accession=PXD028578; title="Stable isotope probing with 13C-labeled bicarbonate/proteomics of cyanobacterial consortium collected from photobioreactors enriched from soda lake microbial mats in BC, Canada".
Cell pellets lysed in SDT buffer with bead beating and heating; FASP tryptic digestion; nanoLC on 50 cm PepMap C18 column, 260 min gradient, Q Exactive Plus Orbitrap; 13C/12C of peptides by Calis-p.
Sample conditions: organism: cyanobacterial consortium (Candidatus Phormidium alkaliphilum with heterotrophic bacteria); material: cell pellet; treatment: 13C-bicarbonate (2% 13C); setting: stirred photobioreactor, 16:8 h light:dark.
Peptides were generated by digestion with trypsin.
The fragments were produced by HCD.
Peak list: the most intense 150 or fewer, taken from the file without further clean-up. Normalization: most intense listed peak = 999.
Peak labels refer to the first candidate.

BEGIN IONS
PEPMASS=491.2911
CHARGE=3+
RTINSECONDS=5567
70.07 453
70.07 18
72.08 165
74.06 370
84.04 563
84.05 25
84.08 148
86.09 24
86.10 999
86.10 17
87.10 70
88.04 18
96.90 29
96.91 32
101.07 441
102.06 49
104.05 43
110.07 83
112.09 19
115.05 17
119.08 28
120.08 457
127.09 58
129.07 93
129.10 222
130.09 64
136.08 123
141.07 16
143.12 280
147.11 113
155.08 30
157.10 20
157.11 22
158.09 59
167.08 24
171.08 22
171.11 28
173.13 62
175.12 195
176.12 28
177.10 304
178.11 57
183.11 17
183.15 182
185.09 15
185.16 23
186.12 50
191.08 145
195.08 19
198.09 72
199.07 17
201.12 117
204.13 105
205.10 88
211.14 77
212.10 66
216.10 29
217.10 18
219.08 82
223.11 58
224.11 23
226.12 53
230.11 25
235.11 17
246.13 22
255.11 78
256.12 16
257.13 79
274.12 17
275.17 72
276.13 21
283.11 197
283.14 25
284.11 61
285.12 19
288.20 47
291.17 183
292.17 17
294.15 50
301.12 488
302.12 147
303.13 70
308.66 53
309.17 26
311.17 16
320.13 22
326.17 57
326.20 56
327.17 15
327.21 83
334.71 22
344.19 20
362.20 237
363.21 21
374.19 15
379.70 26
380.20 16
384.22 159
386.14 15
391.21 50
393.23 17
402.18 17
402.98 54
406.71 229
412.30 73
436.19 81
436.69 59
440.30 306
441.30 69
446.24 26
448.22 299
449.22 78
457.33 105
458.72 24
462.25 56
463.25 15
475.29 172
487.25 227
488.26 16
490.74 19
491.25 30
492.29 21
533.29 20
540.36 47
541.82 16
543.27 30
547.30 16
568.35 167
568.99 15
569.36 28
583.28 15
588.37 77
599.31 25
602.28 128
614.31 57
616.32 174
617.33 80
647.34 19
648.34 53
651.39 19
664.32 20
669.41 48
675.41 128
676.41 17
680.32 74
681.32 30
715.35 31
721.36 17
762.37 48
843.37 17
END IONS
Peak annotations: 86.10 (imm(L/I)) | 84.04 (imm(Q-NH3)) | 101.07 (imm(Q)) | 74.06 (y1^2) | 440.30 (b4) | 362.20 (y4) | 129.10 (y1-H2O) | 291.17 (y3) | 475.29 (y5) | 568.35 (b5) | 84.08 (imm(K-NH3)) | 675.41 (y7) | 147.11 (y1) | 204.13 (y2) | 327.21 (b3) | 588.37 (y6) | 412.30 (a4) | 198.09 (internal ASG-H2O) | 87.10 (imm(L/I)+i) | 441.30 (b4+i) | 130.09 (y1-NH3) | 127.09 (b2-NH3^2) | 326.20 (b6-H2O^2) | 186.12 (y2-H2O) | 669.41 (b6) | 540.36 (a5) | 216.10 (internal ASG) | 569.36 (b5+i) | 363.21 (y4+i) | 344.19 (y4-H2O) | 651.39 (b6-H2O) | 112.09 (imm(R-NH3)) | 393.23 (y8-H2O^2) | 676.41 (y7+i) | 292.17 (y3+i)
Shortlist:
1) RLGLQTQSLIASGK	0.99
PTMs: none; Chemical formula: C63H114N20O20; Calculated monoisotopic mass: 1470.8518 Da; Precursor neutral mass: 1470.851 Da